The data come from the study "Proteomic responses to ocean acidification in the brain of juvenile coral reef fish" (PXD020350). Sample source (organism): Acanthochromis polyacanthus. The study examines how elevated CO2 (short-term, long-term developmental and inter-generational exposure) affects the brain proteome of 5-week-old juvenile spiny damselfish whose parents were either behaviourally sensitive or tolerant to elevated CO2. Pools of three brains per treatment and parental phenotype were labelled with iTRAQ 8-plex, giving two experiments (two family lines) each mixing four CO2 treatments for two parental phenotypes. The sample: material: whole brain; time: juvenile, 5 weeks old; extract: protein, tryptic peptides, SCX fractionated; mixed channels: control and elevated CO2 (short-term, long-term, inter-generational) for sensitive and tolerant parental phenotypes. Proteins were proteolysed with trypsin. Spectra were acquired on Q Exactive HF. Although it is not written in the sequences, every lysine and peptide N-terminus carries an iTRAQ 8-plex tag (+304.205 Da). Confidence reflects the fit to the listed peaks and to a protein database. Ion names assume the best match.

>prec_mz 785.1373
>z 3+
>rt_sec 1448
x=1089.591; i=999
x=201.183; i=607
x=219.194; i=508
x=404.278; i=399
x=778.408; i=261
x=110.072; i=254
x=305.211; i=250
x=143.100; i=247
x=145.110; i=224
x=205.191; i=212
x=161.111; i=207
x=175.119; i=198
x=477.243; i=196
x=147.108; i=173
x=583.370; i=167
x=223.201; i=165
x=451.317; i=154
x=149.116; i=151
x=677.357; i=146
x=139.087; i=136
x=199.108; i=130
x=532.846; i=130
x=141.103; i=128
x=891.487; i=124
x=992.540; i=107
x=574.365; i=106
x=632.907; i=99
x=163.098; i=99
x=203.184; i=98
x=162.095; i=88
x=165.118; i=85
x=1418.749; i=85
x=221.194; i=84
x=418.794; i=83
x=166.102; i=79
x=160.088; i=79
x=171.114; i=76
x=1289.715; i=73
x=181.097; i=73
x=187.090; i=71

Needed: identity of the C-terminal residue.
Arginine [R].

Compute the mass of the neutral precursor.
2352.390 Da, calculated as (m/z − 1.00728) × 3.

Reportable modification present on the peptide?
None.

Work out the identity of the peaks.
y1 +R (175.119), y5 (477.243), y7 +SI (677.357), y8 +T (778.408), y9 +I (891.487), y10 +T (992.540), y11 +P (1089.591), y13 +TV (1289.715), y14 +E (1418.749), b1 +V (404.278), b2²⁺ +K (418.794), b4²⁺ +VE (532.846), b5²⁺ +T (583.370), b6²⁺ +V (632.907), b5-H2O²⁺ (574.365), int(IG) (171.114), int(PT-H2O) (181.097), int(PT) (199.108), whole tag (305.211)

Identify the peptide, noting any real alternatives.
  VKVETVPTITSIGASSR - near certain